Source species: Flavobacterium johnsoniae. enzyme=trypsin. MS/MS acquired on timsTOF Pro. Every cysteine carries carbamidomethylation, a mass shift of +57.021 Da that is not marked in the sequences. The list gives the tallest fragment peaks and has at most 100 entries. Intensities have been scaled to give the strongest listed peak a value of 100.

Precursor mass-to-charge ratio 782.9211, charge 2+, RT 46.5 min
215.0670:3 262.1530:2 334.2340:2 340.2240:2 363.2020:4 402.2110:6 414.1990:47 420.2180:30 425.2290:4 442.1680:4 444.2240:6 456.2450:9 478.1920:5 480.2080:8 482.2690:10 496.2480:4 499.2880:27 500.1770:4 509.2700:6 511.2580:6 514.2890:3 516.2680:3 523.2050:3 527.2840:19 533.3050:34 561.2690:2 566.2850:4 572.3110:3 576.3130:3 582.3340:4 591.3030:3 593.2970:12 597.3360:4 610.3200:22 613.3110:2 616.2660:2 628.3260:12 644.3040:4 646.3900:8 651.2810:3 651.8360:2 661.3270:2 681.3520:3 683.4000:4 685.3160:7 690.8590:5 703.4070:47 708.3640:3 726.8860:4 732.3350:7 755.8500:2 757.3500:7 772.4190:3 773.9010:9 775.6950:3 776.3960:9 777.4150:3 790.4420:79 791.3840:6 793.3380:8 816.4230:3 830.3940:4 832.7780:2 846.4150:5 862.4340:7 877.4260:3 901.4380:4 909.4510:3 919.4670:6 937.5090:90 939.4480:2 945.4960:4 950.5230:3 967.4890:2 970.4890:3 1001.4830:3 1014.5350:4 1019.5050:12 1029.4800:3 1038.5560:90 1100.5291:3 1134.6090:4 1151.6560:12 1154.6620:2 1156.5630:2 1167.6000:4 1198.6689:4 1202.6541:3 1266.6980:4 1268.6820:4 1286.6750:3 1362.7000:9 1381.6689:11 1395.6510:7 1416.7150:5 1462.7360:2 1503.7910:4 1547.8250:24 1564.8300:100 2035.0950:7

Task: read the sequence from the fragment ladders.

Since the precursor at m/z 782.9211 has charge 2+, its neutral mass is 1563.828 Da.

y ladder, starting at 19.018 for water plus a proton, read from the C-terminus:
y2 262.1530: +243.1352 = possibly D + K, or R + S (order not shown)
y3 363.2020: +101.0490 = T
y4 420.2180: +57.0160 = G
y5 533.3050: +113.0870 = L/I
y6 646.3900: +113.0850 = L/I
y7 703.4070: +57.0170 = G
y8 790.4420: +87.0350 = S
y9 937.5090: +147.0670 = F
y10 1038.5560: +101.0470 = T
y11 1151.6560: +113.1000 = L/I
The gap from the last y ion to the whole peptide (MH+) is 413.18, which corresponds to residues left unassigned

b fragments, read from the N-terminus, starting with one proton (1.007):
b(n) 414.1990: +413.1917 = residues left unassigned
b(n) 527.2840: +113.0850 = L/I
b(n) 628.3260: +101.0420 = T
b(n) 862.4340: +234.1080 = possibly A + Y, or F + S, or H + P (order not shown)
b(n) 919.4670: +57.0330 = G
b(n) 1202.6541: +283.1871 = residues left unassigned
What remains between the final b ion and the whole peptide (MH+, less water)? 344.17 = residues left unassigned

Putting the steps together: <413.1917>LTFSGLLGT<243.1352>. This is not a full sequence. Mass does not tell L from I, so L stands for either.

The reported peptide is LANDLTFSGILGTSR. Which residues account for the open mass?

413.1917: LAND, 413.191 by calculation
243.1352: SR, 243.133 by calculation
Total: 1563.826 Da calculated, 1563.828 Da from the precursor.

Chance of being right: 0.99
Fragment matches: y2 262.15, y3 363.20, y4-H2O 402.21, b4 414.20, y4 420.22, a5 499.29, b5-H2O 509.27, y5-NH3 516.27, b5 527.28, y5 533.31, b6-H2O 610.32, b6 628.33, y6 646.39, y13^2 690.86, y7 703.41, y8-H2O 772.42, prec-H2O^2 773.90, y8 790.44, b8 862.43, b9-H2O 901.44, b9 919.47, y9 937.51, b10-H2O 1014.54, y10 1038.56, y11-NH3 1134.61, y11 1151.66, b12 1202.65, b13-NH3 1286.68, y13-H2O 1362.70, prec 1564.83